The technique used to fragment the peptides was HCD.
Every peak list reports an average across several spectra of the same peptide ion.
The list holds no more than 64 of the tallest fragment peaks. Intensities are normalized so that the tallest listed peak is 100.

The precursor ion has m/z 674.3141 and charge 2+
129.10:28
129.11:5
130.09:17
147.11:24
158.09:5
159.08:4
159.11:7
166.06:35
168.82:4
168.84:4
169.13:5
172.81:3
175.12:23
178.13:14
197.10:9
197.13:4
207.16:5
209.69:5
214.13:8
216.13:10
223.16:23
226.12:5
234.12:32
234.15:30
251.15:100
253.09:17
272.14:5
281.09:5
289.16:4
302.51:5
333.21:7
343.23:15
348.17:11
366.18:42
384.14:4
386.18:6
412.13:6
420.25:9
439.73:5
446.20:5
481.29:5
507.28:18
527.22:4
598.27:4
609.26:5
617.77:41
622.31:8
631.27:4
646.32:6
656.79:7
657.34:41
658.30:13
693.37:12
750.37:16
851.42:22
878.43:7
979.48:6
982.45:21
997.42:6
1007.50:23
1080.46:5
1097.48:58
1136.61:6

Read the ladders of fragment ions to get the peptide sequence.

Precursor at m/z 674.3141 and 2+, hence neutral mass 1346.614 Da.

Reading the y ions from the C-terminus, with water plus a proton (19.018) as the start:
y1 147.11: +128.09 = K
y2 234.15: +87.04 = S
y3 333.21: +99.06 = V
y4 420.25: +87.04 = S
y5 507.28: +87.03 = S
y6 622.31: +115.03 = D
y? 750.37: +128.06 = a gap consistent with Q, or A + G
y? 851.42: +101.05 = T
y? 982.45: +131.03 = M
y? 1097.48: +115.03 = D
Delta (MH+ - last y): 250.14 = a gap consistent with H + L/I

Series: b; read from: N-terminus; start: a proton (1.007):
b2 251.15: +250.14 = a gap consistent with H + L/I
b3 366.18: +115.03 = D
b5 598.27: +232.09 = a gap consistent with M + T

What the steps support is [250.14]DMT[128.06]DSSVSK; they leave the rest open.

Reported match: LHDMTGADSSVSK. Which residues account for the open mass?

The gap of 250.14 is LH, calculated 250.143.
The gap of 128.06 is GA, calculated 128.059.
Whole peptide: calculated 1346.614 Da, measured 1346.614.

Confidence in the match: 99%
Ions assigned: 251.15 [b2], 1097.48 [y11], 366.18 [b3], 617.77 [y12^2], 234.15 [y2], 129.10 [y1-18], 147.11 [y1], 223.16 [a2], 851.42 [y9], 982.45 [y10], 507.28 [y5], 130.09 [y1-17], 253.09 [HD internal], 750.37 [y8], 348.17 [b3-18], 216.13 [y2-18], 420.25 [y4], 622.31 [y6], 333.21 [y3], 609.26 [y12-17^2], 1080.46 [y11-17], 159.08 [TG internal], 384.14 [HDM internal], 598.27 [b5]